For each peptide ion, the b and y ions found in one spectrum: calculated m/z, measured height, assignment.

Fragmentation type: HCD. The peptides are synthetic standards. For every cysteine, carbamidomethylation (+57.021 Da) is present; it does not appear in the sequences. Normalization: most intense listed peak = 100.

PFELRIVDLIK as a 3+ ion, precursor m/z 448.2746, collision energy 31
[147.113, 49] y1; [245.128, 33] b2; [260.197, 11] y2
[373.281, 13] y3; [374.171, 5] b3; [485.326, 16] y8 2+
[485.771, 65] b8 2+; [542.313, 6] b9 2+; [549.848, 36] y9 2+
[623.382, 100] y10 2+; [970.536, 32] b8; [1083.620, 21] b9

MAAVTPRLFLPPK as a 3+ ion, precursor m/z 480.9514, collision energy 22
[147.113, 1] y1; [171.113, 1] y3 2+; [203.085, 19] b2
[244.166, 2] y2; [274.122, 6] b3; [341.218, 6] y3
[373.190, 1] b4; [484.308, 3] y8 2+; [534.832, 13] y9 2+
[550.818, 1] b10 2+; [584.366, 18] y10 2+; [599.344, 1] b11 2+
[619.885, 100] y11 2+; [647.871, 1] b12 2+; [655.403, 84] y12 2+

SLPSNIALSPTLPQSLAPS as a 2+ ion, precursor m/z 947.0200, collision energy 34
[106.050, 1] y1; [201.123, 4] b2; [203.103, 100] y2
[274.140, 12] y3; [298.176, 1] b3; [499.251, 2] b5
[612.335, 7] b6; [683.372, 12] b7; [699.367, 12] y7
[796.456, 6] b8; [812.451, 1] y8; [883.488, 4] b9
[1010.552, 4] y10; [1081.589, 1] b11; [1097.584, 2] y11
[1194.673, 4] b12